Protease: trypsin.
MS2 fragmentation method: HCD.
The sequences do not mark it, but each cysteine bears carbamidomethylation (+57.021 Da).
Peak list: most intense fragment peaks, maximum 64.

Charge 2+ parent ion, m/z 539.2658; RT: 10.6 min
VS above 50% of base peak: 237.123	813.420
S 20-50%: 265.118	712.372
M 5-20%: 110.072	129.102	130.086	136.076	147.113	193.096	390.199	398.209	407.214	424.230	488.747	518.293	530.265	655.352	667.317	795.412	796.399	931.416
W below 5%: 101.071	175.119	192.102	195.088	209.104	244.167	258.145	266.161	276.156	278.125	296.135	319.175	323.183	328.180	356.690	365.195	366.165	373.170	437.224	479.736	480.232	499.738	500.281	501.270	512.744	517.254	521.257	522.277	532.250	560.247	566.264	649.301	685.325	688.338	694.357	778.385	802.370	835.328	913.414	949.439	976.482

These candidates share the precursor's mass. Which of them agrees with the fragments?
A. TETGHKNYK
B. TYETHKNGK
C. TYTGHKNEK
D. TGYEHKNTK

It's C: TYTGHKNEK. Count of matched b and y ions: 5 for A, 7 for B, 16 for C and 4 for D.

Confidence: 99%
Fragment matches: y1 147.113; y2 276.156; y3 390.199; y4 518.293; y5 655.352; y5(2+) 328.180; y6 712.372; y6(2+) 356.690; y7 813.420; y7(2+) 407.214; y8 976.482; y8(2+) 488.747; b2 265.118; b3 366.165; b5 560.247; b6 688.338; y1-18 129.102; y1-17 130.086; y2-18 258.145; y3-17 373.170; y4-18 500.281; y4-17 501.270; y5-18(2+) 319.175; y6-18 694.357; y7-18 795.412; y7-17 796.399; y7-18(2+) 398.209; y8-18(2+) 479.736; y8-17(2+) 480.232; b8-18 913.414; a2 237.123; a5 532.250; precursor-18(2+) 530.265; int. GH 195.088; int. HK 266.161; int. TGH-18 278.125; int. TGH 296.135; int. GHK 323.183; int. TGHK 424.230; int. GHKN 437.224; imm. H 110.072; imm. Y 136.076